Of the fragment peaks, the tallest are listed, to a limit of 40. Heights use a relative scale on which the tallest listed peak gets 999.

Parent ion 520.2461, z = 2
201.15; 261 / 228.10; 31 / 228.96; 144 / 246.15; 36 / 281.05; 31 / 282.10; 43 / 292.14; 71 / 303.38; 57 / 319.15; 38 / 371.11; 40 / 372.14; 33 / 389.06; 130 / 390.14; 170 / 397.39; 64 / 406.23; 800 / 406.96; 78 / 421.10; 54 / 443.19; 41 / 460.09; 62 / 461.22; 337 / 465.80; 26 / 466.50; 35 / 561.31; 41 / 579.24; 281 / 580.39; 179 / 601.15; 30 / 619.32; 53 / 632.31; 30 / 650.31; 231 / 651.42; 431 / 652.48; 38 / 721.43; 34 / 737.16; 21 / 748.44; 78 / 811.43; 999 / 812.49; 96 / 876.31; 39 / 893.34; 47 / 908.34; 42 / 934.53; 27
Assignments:
m/z 246.15: y2
m/z 303.38: y3
m/z 651.42: y6
m/z 811.43: y7
m/z 406.23: y7^2
m/z 228.96: b2
m/z 389.06: b3
m/z 460.09: b4
m/z 737.16: b6
m/z 893.34: b8
m/z 228.10: y2-H2O
m/z 371.11: b3-H2O
m/z 876.31: b8-NH3
m/z 201.15: a2
m/z 652.48: y6 M+1
m/z 812.49: y7 M+1
Shortlist:
1. DIC(cam)ANYGVK - 0.99
Calculated mass: 1038.4804 Da; Precursor mass error: -2.7 ppm; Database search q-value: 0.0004; From protein: 23S rRNA (uracil-C(5))-methyltransferase RlmCD (rlmCD, O31503); Residues: 182-190

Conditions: The material is from Bacillus subtilis subsp. subtilis str. 168. Sample conditions: strain: 168; material: cells; medium: LB; extract: anti-FLAG affinity pull-down, in-gel tryptic digest. The peptides result from digestion with trypsin. MS instrument: Q Exactive Plus. Fragment m/z values are accurate only to about 0.5.